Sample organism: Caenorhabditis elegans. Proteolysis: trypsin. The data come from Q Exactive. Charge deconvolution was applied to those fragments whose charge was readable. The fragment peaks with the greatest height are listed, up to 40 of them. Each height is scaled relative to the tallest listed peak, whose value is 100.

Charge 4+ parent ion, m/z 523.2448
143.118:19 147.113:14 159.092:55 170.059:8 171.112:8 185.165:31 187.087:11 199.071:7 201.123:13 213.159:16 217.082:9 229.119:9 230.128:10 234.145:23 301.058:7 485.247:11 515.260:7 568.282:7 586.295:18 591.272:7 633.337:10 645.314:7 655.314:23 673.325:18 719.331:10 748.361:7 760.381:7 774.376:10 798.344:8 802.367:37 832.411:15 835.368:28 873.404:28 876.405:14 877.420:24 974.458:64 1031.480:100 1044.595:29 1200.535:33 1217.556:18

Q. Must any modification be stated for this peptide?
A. No, none to report.

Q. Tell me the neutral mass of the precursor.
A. Mass (neutral) 2088.950 Da, computed as (m/z − 1.00728) × 4.

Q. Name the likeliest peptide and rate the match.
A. AARGETSEAWGPEDHYVSK (confidence 99%)

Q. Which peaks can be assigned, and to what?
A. 1031.48 y9; 974.46 y8; 159.09 immonium W; 802.37 b8; 1200.54 y10-NH3; 873.40 b9; 655.31 b7-H2O; 234.15 y2; 1217.56 y10; 586.30 b6; 673.33 b7; 147.11 y1; 485.25 b5; 633.34 y5; 774.38 a8; 217.08 internal-SE; 568.28 b6-H2O; 199.07 internal-SE-H2O; 748.36 y6

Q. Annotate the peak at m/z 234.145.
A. Identity of m/z 234.145: y2 - the last 2 residues (SK), charge 1+.

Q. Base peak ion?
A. Peak at m/z 1031.480, assigned y9: the last 9 residues (GPEDHYVSK), charge 1+.

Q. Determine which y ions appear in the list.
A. y1, y2, y5, y6, y8, y9 and y10.